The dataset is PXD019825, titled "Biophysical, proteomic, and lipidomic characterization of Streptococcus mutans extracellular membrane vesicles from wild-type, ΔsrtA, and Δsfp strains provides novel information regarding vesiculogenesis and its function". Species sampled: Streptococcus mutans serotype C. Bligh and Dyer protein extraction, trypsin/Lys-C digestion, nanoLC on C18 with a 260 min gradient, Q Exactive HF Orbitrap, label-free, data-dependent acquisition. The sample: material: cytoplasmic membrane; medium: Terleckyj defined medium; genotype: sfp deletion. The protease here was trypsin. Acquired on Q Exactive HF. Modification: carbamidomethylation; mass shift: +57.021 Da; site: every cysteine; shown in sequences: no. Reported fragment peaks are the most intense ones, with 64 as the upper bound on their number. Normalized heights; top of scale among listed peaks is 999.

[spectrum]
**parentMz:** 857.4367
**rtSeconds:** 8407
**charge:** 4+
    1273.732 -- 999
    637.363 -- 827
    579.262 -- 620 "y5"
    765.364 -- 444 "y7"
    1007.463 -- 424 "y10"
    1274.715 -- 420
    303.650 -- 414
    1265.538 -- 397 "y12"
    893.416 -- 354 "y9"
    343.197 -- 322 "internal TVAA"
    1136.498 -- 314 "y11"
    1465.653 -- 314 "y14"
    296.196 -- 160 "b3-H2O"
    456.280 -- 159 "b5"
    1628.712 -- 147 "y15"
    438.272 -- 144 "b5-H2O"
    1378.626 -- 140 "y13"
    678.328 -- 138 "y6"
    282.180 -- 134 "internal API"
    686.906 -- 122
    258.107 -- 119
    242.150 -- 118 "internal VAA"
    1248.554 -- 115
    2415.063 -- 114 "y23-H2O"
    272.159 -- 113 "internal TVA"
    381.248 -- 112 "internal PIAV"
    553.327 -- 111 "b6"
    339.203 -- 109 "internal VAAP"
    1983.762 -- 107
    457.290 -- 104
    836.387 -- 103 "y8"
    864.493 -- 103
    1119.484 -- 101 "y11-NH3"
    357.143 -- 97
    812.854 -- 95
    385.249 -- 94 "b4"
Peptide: ITVAAPIAVTGESALAGIYYSLEENGASVSEESK (prob. 90%)
Elemental formula: C150H240N36O55
Calculated monoisotopic mass: 3425.7090 Da
Share of listed intensity explained: 60%
Precursor neutral mass: 3425.718 Da